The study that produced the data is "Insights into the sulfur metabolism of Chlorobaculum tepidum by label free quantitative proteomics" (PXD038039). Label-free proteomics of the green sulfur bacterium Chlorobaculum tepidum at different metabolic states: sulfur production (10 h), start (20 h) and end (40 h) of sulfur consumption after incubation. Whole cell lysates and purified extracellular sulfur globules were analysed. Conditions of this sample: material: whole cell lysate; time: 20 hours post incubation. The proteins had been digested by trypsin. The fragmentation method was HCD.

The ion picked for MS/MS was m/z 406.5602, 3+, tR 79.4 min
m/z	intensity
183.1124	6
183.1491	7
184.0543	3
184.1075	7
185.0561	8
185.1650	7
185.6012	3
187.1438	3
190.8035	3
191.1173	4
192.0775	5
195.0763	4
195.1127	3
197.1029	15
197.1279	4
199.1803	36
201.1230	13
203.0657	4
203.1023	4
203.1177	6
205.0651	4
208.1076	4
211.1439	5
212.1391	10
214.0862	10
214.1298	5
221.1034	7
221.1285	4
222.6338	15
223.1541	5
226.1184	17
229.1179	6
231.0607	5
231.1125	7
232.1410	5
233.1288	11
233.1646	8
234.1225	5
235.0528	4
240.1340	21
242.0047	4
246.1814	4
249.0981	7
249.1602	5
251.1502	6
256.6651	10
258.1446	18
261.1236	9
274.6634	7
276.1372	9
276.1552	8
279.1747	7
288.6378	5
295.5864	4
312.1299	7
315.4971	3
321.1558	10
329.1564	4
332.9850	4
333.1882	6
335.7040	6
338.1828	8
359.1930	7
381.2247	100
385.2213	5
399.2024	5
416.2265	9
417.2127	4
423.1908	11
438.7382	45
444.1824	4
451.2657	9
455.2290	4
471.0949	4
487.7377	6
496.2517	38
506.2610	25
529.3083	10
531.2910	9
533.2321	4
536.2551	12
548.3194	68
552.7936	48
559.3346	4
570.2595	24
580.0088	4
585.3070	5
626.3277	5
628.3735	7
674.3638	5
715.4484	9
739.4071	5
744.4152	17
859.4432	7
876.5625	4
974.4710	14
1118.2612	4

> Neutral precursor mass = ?
1216.659 Da, where the mass equals 3 times (m/z − 1.00728).

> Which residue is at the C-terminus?
R = arginine.

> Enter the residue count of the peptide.
A total of 10 residues.

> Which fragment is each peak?
338.1828 is y2; 451.2657 is y3; 548.3194 is y4; 274.6634 is y4++; 381.2247 is y6++; 438.7382 is y7++; 496.2517 is y8++; 552.7936 is y9++; 321.1558 is y2-NH3; 531.2910 is y4-NH3; 744.4152 is y6-NH3; 859.4432 is y7-NH3; 974.4710 is y8-NH3; 487.7377 is y8-NH3++; 199.1803 is a2; 183.1491 is internal PL-CO; 201.1230 is internal LD-CO; 203.0657 is internal DD-CO; 211.1439 is internal PL; 214.1298 is internal GR; 229.1179 is internal LD; 231.0607 is internal DD; 329.1564 is internal DGR; 444.1824 is internal DDGR

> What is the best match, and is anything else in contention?
ILDDGRPLYR
Estimated probability: 0.99

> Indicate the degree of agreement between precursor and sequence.
Theoretical m/z = 406.5594, thus error = +1.9 ppm.